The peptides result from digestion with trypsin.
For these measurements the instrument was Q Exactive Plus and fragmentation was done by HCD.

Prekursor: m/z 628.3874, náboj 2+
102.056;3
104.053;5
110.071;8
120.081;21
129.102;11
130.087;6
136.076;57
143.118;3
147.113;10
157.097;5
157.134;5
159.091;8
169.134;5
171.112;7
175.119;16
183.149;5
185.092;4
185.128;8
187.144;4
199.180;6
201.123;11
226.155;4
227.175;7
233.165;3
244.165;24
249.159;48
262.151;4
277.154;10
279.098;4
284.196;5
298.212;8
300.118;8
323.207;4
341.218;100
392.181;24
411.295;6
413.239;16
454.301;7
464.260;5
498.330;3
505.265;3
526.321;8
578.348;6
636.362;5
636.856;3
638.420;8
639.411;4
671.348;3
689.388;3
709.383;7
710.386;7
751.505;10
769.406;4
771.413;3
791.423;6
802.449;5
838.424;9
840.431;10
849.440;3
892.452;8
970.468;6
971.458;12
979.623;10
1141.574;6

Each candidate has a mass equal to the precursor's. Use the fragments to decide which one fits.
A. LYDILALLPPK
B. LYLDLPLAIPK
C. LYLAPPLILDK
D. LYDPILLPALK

Answer: A, LYDILALLPPK. Matched b and y ions stand at 12 for A, 7 for B, 3 for C and 4 for D.

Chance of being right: 0.99
Annotated peaks: 147.11 y1 | 244.17 y2 | 341.22 y3 | 454.30 y4 | 284.20 y5++ | 638.42 y6 | 751.51 y7 | 979.62 y9 | 277.15 b2 | 392.18 b3 | 505.27 b4 | 689.39 b6 | 129.10 y1-H2O | 130.09 y1-NH3 | 226.16 y2-H2O | 323.21 y3-H2O | 249.16 a2 | 157.13 LA-CO internal | 185.13 LA internal | 199.18 IL-CO internal | 227.18 IL internal | 279.10 YD internal | 298.21 ILA internal | 411.30 ILAL internal | 413.24 DILA internal | 136.08 Y immonium